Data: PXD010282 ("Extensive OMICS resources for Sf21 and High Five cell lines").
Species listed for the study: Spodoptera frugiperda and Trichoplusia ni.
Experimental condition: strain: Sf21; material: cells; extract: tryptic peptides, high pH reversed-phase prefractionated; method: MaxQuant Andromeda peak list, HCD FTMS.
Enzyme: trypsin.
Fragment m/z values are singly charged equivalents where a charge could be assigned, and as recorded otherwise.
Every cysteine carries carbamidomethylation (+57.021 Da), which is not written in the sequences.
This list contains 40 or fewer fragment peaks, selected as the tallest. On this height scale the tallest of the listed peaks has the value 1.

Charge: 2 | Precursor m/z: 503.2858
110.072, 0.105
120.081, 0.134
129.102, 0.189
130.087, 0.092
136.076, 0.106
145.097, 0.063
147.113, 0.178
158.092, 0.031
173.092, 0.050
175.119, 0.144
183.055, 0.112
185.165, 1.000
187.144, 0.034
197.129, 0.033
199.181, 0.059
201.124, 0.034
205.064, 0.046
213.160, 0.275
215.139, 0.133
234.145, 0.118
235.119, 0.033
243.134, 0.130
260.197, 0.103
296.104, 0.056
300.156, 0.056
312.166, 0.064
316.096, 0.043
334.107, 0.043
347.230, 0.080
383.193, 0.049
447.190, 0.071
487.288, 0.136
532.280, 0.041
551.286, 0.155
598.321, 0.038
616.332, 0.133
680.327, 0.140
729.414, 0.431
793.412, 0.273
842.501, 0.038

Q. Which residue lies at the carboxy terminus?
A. Lysine, written K.

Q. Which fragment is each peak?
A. y_1 at 147.113; y_2 at 234.145; y_3 at 347.230; y_5 at 551.286; y_6 at 680.327; y_7 at 793.412; b_2 at 213.160; y_1-18 at 129.102; y_1-17 at 130.087; y_5-64 at 487.288; y_6-64 at 616.332; y_7-64 at 729.414; y_8-64 at 842.501; a_2 at 185.165; internal LS at 201.124; internal GM[Oxidation] at 205.064; internal LE-28 at 215.139; internal LE at 243.134; internal LEG at 300.156; internal EGM[Oxidation]-18 at 316.096; internal EGM[Oxidation] at 334.107; internal LEGM[Oxidation] at 447.190

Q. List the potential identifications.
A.
1. VILEGM[Oxidation]LSK, confident